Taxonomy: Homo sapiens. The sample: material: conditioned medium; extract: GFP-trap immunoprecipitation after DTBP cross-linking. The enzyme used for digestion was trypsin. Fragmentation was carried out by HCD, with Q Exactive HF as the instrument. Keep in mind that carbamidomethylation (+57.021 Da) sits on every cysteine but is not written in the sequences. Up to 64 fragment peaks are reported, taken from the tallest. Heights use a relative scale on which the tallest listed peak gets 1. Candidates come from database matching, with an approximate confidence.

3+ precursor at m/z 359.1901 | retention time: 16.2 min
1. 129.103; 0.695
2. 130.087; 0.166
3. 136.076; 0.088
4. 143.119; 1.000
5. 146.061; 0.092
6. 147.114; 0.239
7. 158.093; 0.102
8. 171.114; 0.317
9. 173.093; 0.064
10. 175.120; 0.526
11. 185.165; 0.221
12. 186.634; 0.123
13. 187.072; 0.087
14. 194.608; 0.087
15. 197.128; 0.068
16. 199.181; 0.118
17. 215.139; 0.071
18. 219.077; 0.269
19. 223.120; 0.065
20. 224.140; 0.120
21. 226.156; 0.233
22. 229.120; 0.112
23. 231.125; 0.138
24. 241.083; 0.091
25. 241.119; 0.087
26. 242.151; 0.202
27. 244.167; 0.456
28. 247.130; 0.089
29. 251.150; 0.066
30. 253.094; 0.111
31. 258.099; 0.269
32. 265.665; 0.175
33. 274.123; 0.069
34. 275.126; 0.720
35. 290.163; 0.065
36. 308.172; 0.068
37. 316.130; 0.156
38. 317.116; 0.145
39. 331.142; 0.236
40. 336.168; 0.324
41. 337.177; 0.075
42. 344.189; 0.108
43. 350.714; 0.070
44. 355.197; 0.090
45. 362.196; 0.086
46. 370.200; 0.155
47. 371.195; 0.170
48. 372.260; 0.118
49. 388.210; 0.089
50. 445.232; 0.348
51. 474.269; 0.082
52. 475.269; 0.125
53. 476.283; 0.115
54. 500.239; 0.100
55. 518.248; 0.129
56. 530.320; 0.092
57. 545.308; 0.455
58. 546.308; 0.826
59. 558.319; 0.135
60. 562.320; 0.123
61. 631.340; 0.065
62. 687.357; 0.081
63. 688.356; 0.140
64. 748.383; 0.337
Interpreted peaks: none made
Sequence: unknown